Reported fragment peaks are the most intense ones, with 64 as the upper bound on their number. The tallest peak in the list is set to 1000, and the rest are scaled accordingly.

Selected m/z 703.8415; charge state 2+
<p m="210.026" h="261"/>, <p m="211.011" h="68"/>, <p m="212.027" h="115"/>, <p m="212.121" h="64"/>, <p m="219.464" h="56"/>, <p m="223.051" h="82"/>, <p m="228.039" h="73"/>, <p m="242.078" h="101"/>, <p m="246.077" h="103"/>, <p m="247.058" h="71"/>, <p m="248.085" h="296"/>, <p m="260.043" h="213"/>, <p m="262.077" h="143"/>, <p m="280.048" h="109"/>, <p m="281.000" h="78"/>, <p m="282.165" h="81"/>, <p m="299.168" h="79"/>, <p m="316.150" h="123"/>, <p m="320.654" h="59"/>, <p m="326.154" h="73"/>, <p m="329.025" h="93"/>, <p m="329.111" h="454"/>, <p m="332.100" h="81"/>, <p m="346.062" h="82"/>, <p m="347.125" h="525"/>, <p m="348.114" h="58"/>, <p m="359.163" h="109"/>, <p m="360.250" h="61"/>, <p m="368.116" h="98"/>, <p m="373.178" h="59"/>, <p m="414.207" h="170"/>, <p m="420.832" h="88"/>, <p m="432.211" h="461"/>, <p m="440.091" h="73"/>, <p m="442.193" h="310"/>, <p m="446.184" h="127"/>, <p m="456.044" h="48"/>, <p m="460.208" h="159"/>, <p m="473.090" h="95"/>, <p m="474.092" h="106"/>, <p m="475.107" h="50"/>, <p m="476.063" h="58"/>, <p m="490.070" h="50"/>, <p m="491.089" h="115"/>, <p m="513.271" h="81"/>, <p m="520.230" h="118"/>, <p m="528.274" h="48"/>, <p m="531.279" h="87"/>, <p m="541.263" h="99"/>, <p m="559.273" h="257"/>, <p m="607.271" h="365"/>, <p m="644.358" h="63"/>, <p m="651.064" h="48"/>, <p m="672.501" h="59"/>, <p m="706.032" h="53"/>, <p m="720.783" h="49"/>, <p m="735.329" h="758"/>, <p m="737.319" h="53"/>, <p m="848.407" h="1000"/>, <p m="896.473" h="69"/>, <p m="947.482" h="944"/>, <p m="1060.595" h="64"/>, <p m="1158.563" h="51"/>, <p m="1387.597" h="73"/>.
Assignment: GSDSIVIQSDETR
Reliability: 0.99
Other contenders: nothing close
PTMs: none
Calculated monoisotopic mass: 1405.6685 Da
Intensity explained: 58%
Bonds covered: 6 of 12
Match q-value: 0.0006
From protein: Putative uncharacterized protein YOL114C (YOL114C, Q12322)
Measured neutral mass: 1405.668 Da
Residues whose order the peaks leave open: G1-S4, D10-R13
Fragment annotation: 242.078 b3-H2O, 316.150 internal DSI, 329.111 b4-H2O, 347.125 b4, 359.163 y6-H2O++, 432.211 a5, 442.193 b5-H2O, 460.208 b5, 520.230 y4, 531.279 a6, 541.263 b6-H2O, 559.273 b6, 607.271 y5, 735.329 y6, 848.407 y7, 947.482 y8

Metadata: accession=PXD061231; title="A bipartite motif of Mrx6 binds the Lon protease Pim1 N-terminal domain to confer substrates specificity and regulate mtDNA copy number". The sample was obtained from Saccharomyces cerevisiae. Cleavage enzyme: trypsin. Mass spectrometer: impact II. Peaks come from MaxQuant's processed lists, in which most multiply charged fragments are given as 1+.